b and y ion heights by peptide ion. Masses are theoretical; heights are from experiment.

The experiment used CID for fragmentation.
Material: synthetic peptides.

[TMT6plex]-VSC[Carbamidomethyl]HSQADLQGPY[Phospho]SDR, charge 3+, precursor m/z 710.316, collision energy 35
678.332 = 100 b10++; 774.282 = 24 y6; 557.761 = 17 b8++; 614.303 = 13 b9++; 464.729 = 4 b6++;
500.248 = 4 b7++; 665.277 = 4 y11++; 1015.424 = 4 y8; 717.260 = 3 y5; 1130.451 = 3 y9;
359.134 = 2 y5++; 400.700 = 2 b5++; 601.248 = 2 y10++; 977.914 = 2 b15++; 1201.489 = 2 y10;
508.216 = 1 y8++; 620.208 = 1 y4; 800.392 = 1 b5

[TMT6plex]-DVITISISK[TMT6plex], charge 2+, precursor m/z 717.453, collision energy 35
663.424 = 100 y4; 877.556 = 76 y6; 345.197 = 57 b1; 444.266 = 55 b2; 557.350 = 54 b3;
463.308 = 51 y2; 990.640 = 44 y7; 658.397 = 43 b4; 776.508 = 39 y5; 771.481 = 31 b5;
576.392 = 25 y3; 858.513 = 24 b6; 376.276 = 21 y1; 1089.708 = 19 y8; 1058.630 = 9 b8;
971.597 = 7 b7; 545.358 = 2 y8++

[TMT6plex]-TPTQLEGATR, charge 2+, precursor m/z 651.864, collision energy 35
972.511 = 100 y9; 404.225 = 43 y4; 331.218 = 42 b1; 899.504 = 41 b6; 1128.610 = 8 b9;
1027.562 = 7 b8; 657.377 = 6 b4; 770.461 = 6 b5; 956.525 = 5 b7; 486.759 = 4 y9++;
533.268 = 4 y5; 387.709 = 3 y7++; 529.318 = 3 b3; 646.352 = 3 y6; 875.458 = 3 y8;
774.410 = 2 y7

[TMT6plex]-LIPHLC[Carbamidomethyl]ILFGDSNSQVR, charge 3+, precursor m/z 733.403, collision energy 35
538.828 = 100 b7++; 595.370 = 66 b8++; 862.401 = 54 y8; 1009.470 = 53 y9; 668.904 = 47 b9++;
482.286 = 39 b6++; 690.353 = 39 y6; 1122.554 = 26 y10; 697.415 = 20 b10++; 345.729 = 19 b4++;
754.928 = 19 b11++; 402.246 = 16 y3; 805.380 = 16 y7; 456.338 = 15 b2; 1012.545 = 12 b16++;
603.321 = 9 y5; 698.338 = 9 y12++; 798.445 = 9 b12++; 963.565 = 9 b6; 1235.638 = 9 y11;
803.534 = 8 b5; 274.187 = 5 y2; 1395.669 = 5 y12; 489.278 = 4 y4; 855.466 = 4 b13++;
343.254 = 3 b1; 553.391 = 3 b3; 561.781 = 3 y10++; 898.982 = 3 b14++; 403.194 = 2 y7++;
505.239 = 2 y9++; 618.323 = 1 y11++; 928.478 = 1 y16++; 1076.649 = 1 b7; 1508.850 = 1 b11